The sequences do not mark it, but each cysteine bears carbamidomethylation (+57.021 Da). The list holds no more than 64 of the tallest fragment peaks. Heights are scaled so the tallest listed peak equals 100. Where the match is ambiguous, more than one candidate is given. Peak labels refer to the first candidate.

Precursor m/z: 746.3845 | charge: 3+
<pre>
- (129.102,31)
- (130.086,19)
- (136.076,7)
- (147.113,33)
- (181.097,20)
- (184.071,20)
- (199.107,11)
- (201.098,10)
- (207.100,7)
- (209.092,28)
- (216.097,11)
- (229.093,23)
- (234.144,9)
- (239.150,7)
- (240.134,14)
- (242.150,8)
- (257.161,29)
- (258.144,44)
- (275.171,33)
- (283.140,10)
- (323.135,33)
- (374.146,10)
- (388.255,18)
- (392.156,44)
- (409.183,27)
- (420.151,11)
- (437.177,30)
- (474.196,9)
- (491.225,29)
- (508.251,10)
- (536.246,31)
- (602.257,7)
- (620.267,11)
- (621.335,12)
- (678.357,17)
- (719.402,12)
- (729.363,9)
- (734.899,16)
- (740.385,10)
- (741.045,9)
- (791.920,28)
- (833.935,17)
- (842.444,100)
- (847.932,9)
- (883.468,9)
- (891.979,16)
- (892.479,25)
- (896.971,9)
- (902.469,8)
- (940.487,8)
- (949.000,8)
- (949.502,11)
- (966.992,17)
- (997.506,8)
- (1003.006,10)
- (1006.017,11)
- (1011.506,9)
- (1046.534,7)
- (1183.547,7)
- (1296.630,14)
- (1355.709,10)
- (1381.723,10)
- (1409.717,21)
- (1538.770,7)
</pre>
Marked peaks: y1 = 147.113, y2 = 275.171, y3 = 388.255, y10++ = 621.335, y11 = 1355.709, y11++ = 678.357, y12++ = 734.899, y13++ = 791.920, y14++ = 842.444, y15++ = 891.979, y16++ = 949.000, y17++ = 1006.017, y1-H2O = 129.102, y1-NH3 = 130.086, y2-H2O = 257.161, y2-NH3 = 258.144, y14-NH3++ = 833.935, y15-NH3++ = 883.468, y16-NH3++ = 940.487, y17-NH3++ = 997.506, b2-H2O = 209.092, b3-H2O = 323.135, b4-H2O = 437.177, b5-H2O = 536.246, a2 = 199.107, prec-H2O+++ = 740.385, int NN-CO = 201.098, int TN = 216.097, int NN = 229.093, int IQ = 242.150, Imm-Y = 136.076, y15++ M+1 = 892.479, y16++ M+1 = 949.502
Peptide call: EPNNVTNLNSYRYNGLIQK
Conf.: 99%
Modified residues: none
Elemental formula: C97H153N29O32
Matched intensity: 64%
Backbone bonds with an ion: 11 of 18
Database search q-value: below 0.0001
Measured neutral mass: 2236.132 Da

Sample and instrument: The sample comes from Trichoplusia ni. Experimental condition: strain: High Five cells; material: purified recombinant human UBR4/KCMF1/CALM1 complex with copurified insect proteins; extract: HisTrap affinity and size-exclusion purification. Proteins were proteolysed with trypsin. Fragmentation was carried out by HCD, with Orbitrap Exploris 480 as the instrument.